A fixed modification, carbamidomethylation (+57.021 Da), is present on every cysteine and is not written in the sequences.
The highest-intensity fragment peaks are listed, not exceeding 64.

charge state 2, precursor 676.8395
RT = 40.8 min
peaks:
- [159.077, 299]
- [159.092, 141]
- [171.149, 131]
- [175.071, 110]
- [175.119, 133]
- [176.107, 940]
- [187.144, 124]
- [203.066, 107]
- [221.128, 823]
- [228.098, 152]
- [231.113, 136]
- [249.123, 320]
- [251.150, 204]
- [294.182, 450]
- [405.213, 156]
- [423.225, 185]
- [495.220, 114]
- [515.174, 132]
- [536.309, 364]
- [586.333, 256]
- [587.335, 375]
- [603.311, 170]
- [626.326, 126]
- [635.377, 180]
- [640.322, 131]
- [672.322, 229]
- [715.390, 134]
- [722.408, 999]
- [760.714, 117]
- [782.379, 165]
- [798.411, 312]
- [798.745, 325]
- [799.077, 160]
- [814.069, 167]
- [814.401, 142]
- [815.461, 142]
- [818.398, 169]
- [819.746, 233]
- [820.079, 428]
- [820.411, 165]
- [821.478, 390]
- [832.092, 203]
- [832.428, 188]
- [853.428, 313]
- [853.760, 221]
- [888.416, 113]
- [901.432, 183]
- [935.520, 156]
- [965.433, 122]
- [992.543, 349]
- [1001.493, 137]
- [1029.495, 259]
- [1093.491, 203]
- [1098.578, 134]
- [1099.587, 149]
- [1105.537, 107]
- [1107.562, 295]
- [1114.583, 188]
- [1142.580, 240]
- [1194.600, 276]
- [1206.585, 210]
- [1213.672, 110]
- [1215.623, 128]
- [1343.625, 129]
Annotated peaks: 294.182 (y2), 423.225 (y3), 536.309 (y4), 635.377 (y5), 722.408 (y6), 821.478 (y7), 935.520 (y8), 992.543 (y9), 1107.562 (y10), 1194.600 (y11), 159.077 (b2), 405.213 (y3-H2O), 228.098 (b3-H2O), 515.174 (b6-NH3)
Possible sequences:
1. ASSDGNVSVLEFK (0.99)
Modified residues: none
Elemental formula: C58H93N15O22
Theoretical neutral mass: 1351.6620 Da
Precursor mass error: +1.8 ppm
Explained intensity: 29%
Bonds covered: 10 of 12
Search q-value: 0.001
Neutral mass: 1351.664 Da
Cleavage: one end was not made by the enzyme
Residues whose order the peaks leave open: A1-S2, F12-K13

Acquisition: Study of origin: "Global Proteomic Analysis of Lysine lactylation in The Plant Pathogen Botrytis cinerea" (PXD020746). Mycelia grown in YEPD, lysed in urea buffer, TCA/acetone precipitated, trypsin digested, high-pH reverse-phase fractionated, anti-lactyllysine immunoaffinity enriched; nanoLC C18 reversed-phase, Q Exactive Orbitrap data-dependent MS/MS. Sample conditions: organism: Botrytis cinerea; strain: B05.10; material: mycelium; genotype: wild type; medium: YEPD; extract: anti-lactyllysine enriched tryptic peptides. The proteins were cleaved with trypsin. Mass spectrometer Q Exactive HF, fragmentation HCD.